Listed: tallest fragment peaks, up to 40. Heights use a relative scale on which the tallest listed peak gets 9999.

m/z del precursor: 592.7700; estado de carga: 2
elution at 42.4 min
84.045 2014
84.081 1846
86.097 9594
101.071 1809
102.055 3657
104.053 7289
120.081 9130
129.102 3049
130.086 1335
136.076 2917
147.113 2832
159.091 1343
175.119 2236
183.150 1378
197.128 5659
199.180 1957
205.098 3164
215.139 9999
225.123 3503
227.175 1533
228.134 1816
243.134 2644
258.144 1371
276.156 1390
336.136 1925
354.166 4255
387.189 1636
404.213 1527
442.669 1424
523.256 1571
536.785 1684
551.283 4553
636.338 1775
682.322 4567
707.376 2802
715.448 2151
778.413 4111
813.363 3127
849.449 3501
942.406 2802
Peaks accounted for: {"84.045": "E-H2O immonium", "84.081": "K-NH3 immonium", "86.097": "L/I immonium", "101.071": "Q immonium", "102.055": "a1", "104.053": "M immonium", "120.081": "F immonium", "129.102": "y1-H2O", "130.086": "y1-NH3", "147.113": "y1", "215.139": "a2", "225.123": "b2-H2O", "243.134": "b2", "258.144": "y2-H2O", "276.156": "y2", "354.166": "b3-H2O", "387.189": "y3-NH3", "404.213": "y3", "551.283": "y4", "682.322": "y5", "813.363": "y6", "942.406": "y7"}
Likeliest peptide: ELEMMFQEK [secure, 99%]
Theoretical neutral mass: 1183.5253 Da | Cleavages seen: 7 of 8 | Measured neutral mass: 1183.525 Da

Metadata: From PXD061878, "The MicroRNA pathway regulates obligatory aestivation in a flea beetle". Sample origin: Psylliodes chrysocephalus. Sample details: material: whole body, adult females (pool of 4). Digested with trypsin. Fragmentation was carried out by HCD, with Q Exactive as the instrument.